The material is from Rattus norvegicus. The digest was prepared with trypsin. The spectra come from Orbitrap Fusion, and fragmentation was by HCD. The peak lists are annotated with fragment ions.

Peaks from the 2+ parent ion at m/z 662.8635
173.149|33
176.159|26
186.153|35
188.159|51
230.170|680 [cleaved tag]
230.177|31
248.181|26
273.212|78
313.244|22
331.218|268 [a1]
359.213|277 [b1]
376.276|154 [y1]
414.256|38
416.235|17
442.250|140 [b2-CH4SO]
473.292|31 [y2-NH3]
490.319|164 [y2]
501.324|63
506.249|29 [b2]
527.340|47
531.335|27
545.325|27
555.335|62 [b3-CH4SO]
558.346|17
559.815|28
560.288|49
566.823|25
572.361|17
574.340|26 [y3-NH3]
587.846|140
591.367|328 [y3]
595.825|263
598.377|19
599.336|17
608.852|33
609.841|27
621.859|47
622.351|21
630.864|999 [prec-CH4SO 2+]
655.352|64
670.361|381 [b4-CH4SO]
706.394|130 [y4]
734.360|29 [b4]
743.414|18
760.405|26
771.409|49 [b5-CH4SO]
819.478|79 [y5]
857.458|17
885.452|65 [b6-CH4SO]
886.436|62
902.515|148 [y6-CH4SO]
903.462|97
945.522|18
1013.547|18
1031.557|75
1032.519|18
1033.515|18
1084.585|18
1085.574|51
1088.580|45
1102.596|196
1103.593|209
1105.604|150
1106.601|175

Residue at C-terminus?
K, that is, lysine.

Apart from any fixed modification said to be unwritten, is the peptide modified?
Modified: yes (a TMT 6/10/11-plex tag on the N-terminus, oxidation on M2 and a TMT 6/10/11-plex tag on K7).

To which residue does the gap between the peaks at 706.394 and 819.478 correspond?
Here the gap is 113.084, a match for leucine or isoleucine (L/I) with its residue mass of 113.084.

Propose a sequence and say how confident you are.
1. [+229.1629]-EM[+15.9949]LDTNK[+229.1629], probability 99%

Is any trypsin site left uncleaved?
None were missed.

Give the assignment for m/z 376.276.
The signal at m/z 376.276 corresponds to y1, namely the last residue (K), charge 1+.

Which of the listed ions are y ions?
y1, y2, y3, y4 and y5.